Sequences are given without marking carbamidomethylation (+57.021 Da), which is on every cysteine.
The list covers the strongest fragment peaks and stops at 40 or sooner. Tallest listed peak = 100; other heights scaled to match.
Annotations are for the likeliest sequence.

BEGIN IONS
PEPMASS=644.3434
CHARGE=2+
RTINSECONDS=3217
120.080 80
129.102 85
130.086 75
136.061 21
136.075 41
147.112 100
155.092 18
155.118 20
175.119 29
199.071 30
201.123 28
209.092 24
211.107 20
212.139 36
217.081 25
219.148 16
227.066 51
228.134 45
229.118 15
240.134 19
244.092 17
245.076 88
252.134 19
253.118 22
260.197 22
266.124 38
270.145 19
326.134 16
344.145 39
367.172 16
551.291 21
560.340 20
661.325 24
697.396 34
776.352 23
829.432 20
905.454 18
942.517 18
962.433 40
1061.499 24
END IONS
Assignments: y1 = 147.112, y2 = 260.197, y5 = 560.340, y6 = 697.396, b2 = 245.076, b3 = 344.145, y1-18 = 129.102, y1-17 = 130.086, b2-18 = 227.066, b3-18 = 326.134, a2 = 217.081, int HQ = 266.124, int HQT = 367.172, imm. F = 120.080
Best hit: EDVFVHQTAIK selected as M+1 (prob. 90%)
Mods: none; Elemental formula: C58H91N15O18; Backbone bonds with an ion: 6 of 10; Order not fixed by the main ion series: E1-D2, F4-V5, Q7-A9

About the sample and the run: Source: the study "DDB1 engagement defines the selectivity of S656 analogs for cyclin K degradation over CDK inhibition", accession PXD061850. Taxonomy: Homo sapiens. Experimental condition: strain: OCI-AML5; material: cells. Digestion: trypsin. Recorded with HCD fragmentation (instrument: Q Exactive HF).